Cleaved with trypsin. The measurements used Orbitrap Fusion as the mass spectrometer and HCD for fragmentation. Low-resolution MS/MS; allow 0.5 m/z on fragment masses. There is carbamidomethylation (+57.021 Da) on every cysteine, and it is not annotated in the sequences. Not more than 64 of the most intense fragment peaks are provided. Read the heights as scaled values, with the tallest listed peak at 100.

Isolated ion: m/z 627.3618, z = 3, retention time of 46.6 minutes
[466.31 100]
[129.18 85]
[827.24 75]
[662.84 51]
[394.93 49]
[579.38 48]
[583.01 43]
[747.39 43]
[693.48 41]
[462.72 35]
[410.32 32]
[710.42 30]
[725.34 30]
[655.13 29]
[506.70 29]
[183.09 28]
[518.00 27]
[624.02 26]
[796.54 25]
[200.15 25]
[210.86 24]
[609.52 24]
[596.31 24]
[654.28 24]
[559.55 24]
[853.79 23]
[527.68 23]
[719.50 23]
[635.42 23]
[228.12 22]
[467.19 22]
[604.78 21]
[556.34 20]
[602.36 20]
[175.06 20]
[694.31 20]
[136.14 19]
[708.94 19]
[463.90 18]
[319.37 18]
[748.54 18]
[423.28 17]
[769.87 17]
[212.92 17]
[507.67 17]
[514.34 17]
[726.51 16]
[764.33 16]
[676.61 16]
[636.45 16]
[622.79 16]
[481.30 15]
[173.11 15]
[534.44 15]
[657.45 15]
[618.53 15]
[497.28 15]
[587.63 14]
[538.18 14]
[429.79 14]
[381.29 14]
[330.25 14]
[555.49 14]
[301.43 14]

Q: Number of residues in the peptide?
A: Number of residues: 17.

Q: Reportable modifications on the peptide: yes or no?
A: No modifications to list.

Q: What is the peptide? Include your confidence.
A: VKNTIATVQSIAHQTLR 99%

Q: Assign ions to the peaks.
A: {"175.06": "y1", "200.15": "a2", "228.12": "b2", "538.18": "b5-H2O", "556.34": "b5", "654.28": "y5", "662.84": "y12^2", "710.42": "b7-H2O or y13-H2O^2", "719.50": "y13^2", "725.34": "y6", "726.51": "y6 isotope", "769.87": "y14^2", "827.24": "y15^2 or b8"}

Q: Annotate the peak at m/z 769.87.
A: m/z 769.87, ion y14^2, the last 14 residues (TIATVQSIAHQTLR), charge 2+.

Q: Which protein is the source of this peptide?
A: Blue-light-activated histidine kinase (KEC54_04370, A0AAX3WK05), residues 302 to 318; number of other genes with the same peptide: 2.

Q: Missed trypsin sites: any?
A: Missed sites: 1, after K2.

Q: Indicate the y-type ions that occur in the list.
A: y1, y5, y6, y12, y13 and y14.